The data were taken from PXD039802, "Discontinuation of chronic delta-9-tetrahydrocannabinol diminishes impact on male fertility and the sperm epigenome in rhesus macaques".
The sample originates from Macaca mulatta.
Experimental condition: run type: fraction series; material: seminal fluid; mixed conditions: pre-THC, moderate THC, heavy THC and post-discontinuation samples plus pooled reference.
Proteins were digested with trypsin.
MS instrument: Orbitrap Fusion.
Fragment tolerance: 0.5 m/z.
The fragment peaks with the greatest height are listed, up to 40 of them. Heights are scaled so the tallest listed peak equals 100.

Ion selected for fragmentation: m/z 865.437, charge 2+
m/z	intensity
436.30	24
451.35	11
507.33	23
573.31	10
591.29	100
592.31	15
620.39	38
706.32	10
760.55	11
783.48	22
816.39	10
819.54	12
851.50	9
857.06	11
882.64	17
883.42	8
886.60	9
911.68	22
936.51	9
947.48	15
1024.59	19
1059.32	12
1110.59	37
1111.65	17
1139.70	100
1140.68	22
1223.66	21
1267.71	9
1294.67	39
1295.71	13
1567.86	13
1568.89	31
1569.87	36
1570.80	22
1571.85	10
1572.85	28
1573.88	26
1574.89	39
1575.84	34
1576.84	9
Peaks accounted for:
- 591.29: y4
- 706.32: y5
- 819.54: y6
- 947.48: y7
- 1110.59: y8
- 1223.66: y9
- 1294.67: y10
- 436.30: b1
- 507.33: b2
- 620.39: b3
- 783.48: b4
- 911.68: b5
- 1024.59: b6
- 1139.70: b7
- 1267.71: b8
- 573.31: y4-H2O
- 592.31: y4 isotope
- 1111.65: y8 isotope
- 1140.68: b7 isotope
- 1295.71: y10 isotope
Proposed sequence: (+304.21)-MALYQLDQQC(+57.02)R
P(correct): 99%
Modified residues: a TMTpro tag on the N-terminus and carbamidomethylation on C10; Elemental formula: C67[13C]7H121N19[15N]2O22S2; Monoisotopic mass: 1728.8612 Da; Explained intensity: 61%; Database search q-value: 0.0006; Measured neutral mass: 1728.859 Da; Order not fixed by the main ion series: Q9-R11